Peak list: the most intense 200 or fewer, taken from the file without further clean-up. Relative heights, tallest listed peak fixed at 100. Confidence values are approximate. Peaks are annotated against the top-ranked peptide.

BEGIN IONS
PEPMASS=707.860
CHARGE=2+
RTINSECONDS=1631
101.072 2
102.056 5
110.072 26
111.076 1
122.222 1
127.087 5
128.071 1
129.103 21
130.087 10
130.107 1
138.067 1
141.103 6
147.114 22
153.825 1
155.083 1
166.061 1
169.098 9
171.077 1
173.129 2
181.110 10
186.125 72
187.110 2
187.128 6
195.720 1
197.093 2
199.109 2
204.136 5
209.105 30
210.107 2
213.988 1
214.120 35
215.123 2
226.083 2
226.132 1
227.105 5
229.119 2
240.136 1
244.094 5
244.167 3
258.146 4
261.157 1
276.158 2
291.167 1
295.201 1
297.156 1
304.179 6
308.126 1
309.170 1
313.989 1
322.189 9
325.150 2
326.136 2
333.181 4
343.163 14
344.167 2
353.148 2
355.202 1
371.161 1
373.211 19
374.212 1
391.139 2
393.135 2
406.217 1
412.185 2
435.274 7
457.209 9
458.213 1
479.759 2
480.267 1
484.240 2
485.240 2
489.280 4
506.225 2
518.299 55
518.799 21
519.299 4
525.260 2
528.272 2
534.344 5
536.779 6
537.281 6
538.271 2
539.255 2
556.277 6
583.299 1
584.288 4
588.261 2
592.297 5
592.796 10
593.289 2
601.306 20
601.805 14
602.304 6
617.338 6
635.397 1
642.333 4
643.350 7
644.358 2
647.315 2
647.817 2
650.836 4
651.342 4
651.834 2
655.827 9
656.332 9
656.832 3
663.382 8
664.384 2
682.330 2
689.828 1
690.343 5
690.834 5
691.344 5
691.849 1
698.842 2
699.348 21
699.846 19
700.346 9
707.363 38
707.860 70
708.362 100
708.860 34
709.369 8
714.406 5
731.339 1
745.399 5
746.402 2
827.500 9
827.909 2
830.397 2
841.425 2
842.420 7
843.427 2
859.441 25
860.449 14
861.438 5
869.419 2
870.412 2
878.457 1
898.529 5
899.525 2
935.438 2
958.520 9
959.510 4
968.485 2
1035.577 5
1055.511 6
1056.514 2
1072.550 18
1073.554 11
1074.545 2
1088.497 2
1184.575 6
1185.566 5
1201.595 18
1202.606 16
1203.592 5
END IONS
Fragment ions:
- immonium Q, 101.072
- immonium E, 102.056
- y1-H2O, 129.103
- y1-NH3, 130.087
- y1-H2O isotope, 130.107
- y1, 147.114
- a2, 186.125
- a2 isotope, 187.128
- b2-NH3, 197.093
- b2, 214.120
- b2 isotope, 215.123
- int. EN-H2O, 226.083
- int. VE, 229.119
- int. EN, 244.094
- y2-H2O, 258.146
- y2, 276.158
- b3-H2O, 325.150
- b3-NH3, 326.136
- y3, 333.181
- b3, 343.163
- b3 isotope, 344.167
- b4, 457.209
- b4 isotope, 458.213
- y8^2, 479.759
- y4, 489.280
- y9-NH3^2, 528.272
- y9^2, 536.779
- y9^2 isotope, 537.281
- b5-H2O, 538.271
- b5-NH3, 539.255
- b5, 556.277
- y10-H2O^2, 592.297
- y10-NH3^2, 592.796
- y10^2, 601.306
- y10^2 isotope, 601.805
- y10^2 2nd isotope, 602.304
- y5, 617.338
- y11-NH3^2, 642.333
- y11^2, 650.836
- y11^2 isotope, 651.342
- prec-H2O^2, 698.842
- prec-NH3^2, 699.348
- prec-NH3^2 isotope, 699.846
- prec-NH3^2 2nd isotope, 700.346
- prec^2, 707.860
- prec^2 isotope, 708.362
- prec^2 2nd isotope, 708.860
- y6, 745.399
- y6 isotope, 746.402
- y7-H2O, 841.425
- y7-NH3, 842.420
- y7-NH3 isotope, 843.427
- y7, 859.441
- y7 isotope, 860.449
- y8, 958.520
- y9-NH3, 1055.511
- y9-NH3 isotope, 1056.514
- y9, 1072.550
- y9 isotope, 1073.554
- y10-NH3, 1184.575
- y10, 1201.595
- y10 isotope, 1202.606
Sequences that fit:
1. NVENVNQQRGEK, probability 99%
Mods: none
Formula: C56H95N21O22
Calculated mass: 1413.6961 Da

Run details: Sample organism: Homo sapiens. Conditions of this sample: method: Q Exactive, LC-MS/MS. Peptides were fragmented with HCD.